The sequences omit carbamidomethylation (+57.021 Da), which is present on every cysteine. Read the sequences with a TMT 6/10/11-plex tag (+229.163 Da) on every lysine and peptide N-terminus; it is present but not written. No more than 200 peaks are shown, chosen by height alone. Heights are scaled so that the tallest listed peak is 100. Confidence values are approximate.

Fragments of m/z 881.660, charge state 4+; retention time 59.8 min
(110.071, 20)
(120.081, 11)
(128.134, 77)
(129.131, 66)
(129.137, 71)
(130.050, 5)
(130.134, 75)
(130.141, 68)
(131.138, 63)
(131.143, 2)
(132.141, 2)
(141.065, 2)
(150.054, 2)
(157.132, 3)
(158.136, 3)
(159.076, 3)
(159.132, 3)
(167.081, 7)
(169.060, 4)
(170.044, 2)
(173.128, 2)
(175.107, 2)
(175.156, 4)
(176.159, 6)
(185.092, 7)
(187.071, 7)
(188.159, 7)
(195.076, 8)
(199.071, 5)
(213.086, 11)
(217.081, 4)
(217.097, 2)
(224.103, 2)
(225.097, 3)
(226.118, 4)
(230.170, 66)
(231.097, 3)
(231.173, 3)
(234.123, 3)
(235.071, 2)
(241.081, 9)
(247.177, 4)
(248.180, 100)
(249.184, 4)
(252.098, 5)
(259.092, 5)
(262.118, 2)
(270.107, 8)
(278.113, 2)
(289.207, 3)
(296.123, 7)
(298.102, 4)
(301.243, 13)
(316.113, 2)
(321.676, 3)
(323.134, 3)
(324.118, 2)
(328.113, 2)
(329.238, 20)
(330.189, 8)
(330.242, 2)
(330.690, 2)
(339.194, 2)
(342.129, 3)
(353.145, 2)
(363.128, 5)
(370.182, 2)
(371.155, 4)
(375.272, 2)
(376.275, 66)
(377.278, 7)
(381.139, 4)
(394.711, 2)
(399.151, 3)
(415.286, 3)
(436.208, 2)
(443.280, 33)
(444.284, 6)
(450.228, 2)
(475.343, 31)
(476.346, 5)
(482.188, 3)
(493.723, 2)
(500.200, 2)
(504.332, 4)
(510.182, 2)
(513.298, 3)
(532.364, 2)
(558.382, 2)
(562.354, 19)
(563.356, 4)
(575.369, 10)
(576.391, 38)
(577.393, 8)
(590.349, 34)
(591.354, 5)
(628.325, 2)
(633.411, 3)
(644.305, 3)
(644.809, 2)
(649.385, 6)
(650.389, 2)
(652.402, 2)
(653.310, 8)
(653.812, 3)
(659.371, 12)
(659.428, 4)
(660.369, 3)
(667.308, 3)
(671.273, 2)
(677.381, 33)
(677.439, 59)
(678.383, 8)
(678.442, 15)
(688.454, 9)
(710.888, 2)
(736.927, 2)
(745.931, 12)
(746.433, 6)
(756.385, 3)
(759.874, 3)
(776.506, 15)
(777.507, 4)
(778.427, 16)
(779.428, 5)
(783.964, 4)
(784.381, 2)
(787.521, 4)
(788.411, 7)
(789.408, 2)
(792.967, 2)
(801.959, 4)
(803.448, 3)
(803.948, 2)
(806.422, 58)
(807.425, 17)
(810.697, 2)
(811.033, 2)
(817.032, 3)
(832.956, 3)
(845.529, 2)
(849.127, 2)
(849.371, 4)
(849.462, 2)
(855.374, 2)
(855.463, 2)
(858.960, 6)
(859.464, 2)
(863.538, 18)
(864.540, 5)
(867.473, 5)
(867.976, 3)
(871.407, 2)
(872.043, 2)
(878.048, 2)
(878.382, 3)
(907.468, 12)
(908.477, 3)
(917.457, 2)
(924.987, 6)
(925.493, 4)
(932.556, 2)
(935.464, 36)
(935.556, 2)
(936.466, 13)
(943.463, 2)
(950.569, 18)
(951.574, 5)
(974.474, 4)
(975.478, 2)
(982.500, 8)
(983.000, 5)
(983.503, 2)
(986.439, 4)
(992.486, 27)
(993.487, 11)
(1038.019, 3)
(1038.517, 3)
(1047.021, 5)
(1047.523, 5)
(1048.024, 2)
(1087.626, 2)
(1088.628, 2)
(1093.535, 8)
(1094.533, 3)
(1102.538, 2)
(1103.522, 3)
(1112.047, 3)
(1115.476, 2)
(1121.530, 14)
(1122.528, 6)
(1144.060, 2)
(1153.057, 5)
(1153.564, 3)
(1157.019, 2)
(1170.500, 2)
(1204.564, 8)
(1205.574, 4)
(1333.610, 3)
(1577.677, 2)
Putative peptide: VNFSEEGET(ph)EEDDQDSSHSSVTTVKAR isolated at M+2 (20%) / VNFSEEGETEEDDQDSSHS(ph)SVTTVKAR isolated at M+2 (15%) / VNFSEEGETEEDDQDSSHSS(ph)VTTVKAR isolated at M+2 (10%) / VNFSEEGETEEDDQDS(ph)SHSSVTTVKAR isolated at M+2 (10%)
Identified fragments for the first candidate:
128.13  reporter
130.13  reporter
129.14  reporter
130.14  reporter
230.17  tag ion
129.13  reporter
131.14  reporter
806.42  b5
935.46  b6
590.35  b3
443.28  b2
677.38  b4
992.49  b7
110.07  imm H
329.24  b1
562.35  a3
807.43  b5 isotope
778.43  a5
1121.53  b8
301.24  a1
936.47  b6 isotope
659.37  b4-H2O
907.47  a6
120.08  imm F
993.49  b7 isotope
678.38  b4 isotope
1093.54  a8
1204.56  b9-H3PO4
788.41  b5-H2O
649.39  a4
1122.53  b8 isotope
444.28  b2 isotope
779.43  a5 isotope
591.35  b3 isotope
298.10  internal EEG-H2O
1205.57  b9-H3PO4 isotope
563.36  a3 isotope
974.47  b7-H2O
659.43  internal TTVK
231.17  tag ion isotope
1333.61  b10-H3PO4
1094.53  a8 isotope
908.48  a6 isotope
415.29  a2
660.37  b4-H2O isotope
1103.52  b8-H2O
789.41  b5-H2O isotope
917.46  b6-H2O
975.48  b7-H2O isotope
131.14  reporter
330.24  b1 isotope
316.11  internal EEG
558.38  internal TVK
132.14  reporter isotope
650.39  a4 isotope
1577.68  b12-H3PO4

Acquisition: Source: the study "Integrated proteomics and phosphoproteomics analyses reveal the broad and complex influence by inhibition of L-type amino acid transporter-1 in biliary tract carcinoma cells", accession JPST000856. The specimen is from Homo sapiens. Experimental condition: strain: KKU-213; material: biliary tract cancer cells; extract: IMAC phosphopeptide enrichment. The proteins underwent trypsin digestion. For these measurements the instrument was Q Exactive.